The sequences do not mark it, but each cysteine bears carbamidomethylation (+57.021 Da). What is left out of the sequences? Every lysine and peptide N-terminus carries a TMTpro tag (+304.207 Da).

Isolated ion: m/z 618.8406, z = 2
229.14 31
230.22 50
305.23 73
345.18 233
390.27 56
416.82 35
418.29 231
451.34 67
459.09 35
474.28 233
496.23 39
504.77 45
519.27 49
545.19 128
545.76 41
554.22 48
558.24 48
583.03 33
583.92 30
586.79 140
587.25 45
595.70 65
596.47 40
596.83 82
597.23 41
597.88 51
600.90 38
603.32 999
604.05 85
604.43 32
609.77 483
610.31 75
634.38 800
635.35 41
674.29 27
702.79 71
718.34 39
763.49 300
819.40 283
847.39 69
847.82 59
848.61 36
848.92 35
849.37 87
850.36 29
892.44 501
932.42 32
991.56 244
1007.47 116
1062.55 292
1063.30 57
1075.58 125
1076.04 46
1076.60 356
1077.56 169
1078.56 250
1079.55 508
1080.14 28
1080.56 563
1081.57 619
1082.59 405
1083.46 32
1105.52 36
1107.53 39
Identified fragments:
- 345.18: y(3) +VAR
- 474.28: y(4) +E
- 603.32: y(5) +E
- 718.34: y(6) +D
- 819.40: y(7) +T
- 418.29: b(1) +L
- 519.27: b(2) +T
- 634.38: b(3) +D
- 763.49: b(4) +E
- 892.44: b(5) +E
- 991.56: b(6) +V
- 1062.55: b(7) +A
- 390.27: a(1)
- 609.77: precursor-H2O^2
- 635.35: b(3) M+1
Peptide: LTDEEVAR (secure, 99%)
Chemical formula: C46[13C]7H90N12[15N]2O19; Theoretical neutral mass: 1235.6682 Da; Precursor mass error: -1.3 ppm; Protein's organism: Streptomyces formicae; Neutral mass: 1235.667 Da; Residues whose order the peaks leave open: none

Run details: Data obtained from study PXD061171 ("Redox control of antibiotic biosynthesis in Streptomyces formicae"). The sample was obtained from Streptomyces formicae. The digesting enzyme was trypsin. Which instrument and fragmentation? Orbitrap Eclipse and CID. Fragment masses are of low resolution, good to about 0.5 m/z.